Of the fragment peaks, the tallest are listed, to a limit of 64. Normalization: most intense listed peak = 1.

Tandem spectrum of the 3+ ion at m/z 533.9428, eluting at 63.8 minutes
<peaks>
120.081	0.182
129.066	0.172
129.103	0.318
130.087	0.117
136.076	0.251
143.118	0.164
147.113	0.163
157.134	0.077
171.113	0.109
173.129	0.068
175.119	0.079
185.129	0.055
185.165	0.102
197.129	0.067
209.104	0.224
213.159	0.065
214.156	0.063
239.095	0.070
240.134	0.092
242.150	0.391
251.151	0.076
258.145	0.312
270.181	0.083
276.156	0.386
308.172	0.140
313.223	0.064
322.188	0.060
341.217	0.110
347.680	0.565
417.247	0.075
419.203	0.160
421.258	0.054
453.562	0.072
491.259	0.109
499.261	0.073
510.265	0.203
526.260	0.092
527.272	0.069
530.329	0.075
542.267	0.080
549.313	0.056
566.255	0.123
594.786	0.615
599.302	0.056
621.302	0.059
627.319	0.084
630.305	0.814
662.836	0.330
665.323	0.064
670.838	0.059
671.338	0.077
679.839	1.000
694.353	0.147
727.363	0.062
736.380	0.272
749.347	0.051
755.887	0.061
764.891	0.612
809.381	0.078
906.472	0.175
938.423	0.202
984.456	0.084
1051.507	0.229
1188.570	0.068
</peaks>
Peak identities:
ion	m/z
F immonium	120.081
b2	129.066
y1-H2O	129.103
y1-NH3	130.087
internal GI-CO	143.118
y1	147.113
internal GI	171.113
internal IV-CO	185.165
internal AH	209.104
internal IV	213.159
a3	214.156
b3	242.150
internal HL	251.151
y2-H2O	258.145
internal GIV	270.181
y2	276.156
internal VAH	308.172
a4	313.223
internal AHL	322.188
b4	341.217
y5++	347.680
internal DFR	419.203
internal IVAH	421.258
y11+++	453.562
y12+++	491.259
y13+++	510.265
y8++	526.260
b10++	527.272
b6	549.313
y9++	594.786
y10-H2O++	621.302
y10++	630.305
b12++	662.836
y11-H2O++	670.838
y11-H2O++ isotope	671.338
y11++	679.839
y5	694.353
b13++	727.363
y12++	736.380
y13-H2O++	755.887
y13++	764.891
y6	809.381
b9	906.472
y7	938.423
y8	1051.507
y9	1188.570
Proposed peptide: AGIVAHLEDFRDEK
Confidence: near certain, 99%
PTMs: none
Elemental formula: C70H110N20O23
Theoretical neutral mass: 1598.8053 Da
Mass error: +0.8 ppm
Matched intensity: 86%
Bonds covered: 12 of 13
Protein's organism: Pristionchus pacificus
Stretches of unproven order: R11-D12

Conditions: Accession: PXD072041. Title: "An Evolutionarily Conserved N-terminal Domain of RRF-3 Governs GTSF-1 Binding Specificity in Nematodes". Species listed for the study: Caenorhabditis briggsae and Pristionchus pacificus. Proteins were subjected to digestion with trypsin. The instrument in this experiment was Q Exactive Plus; ions were fragmented by HCD.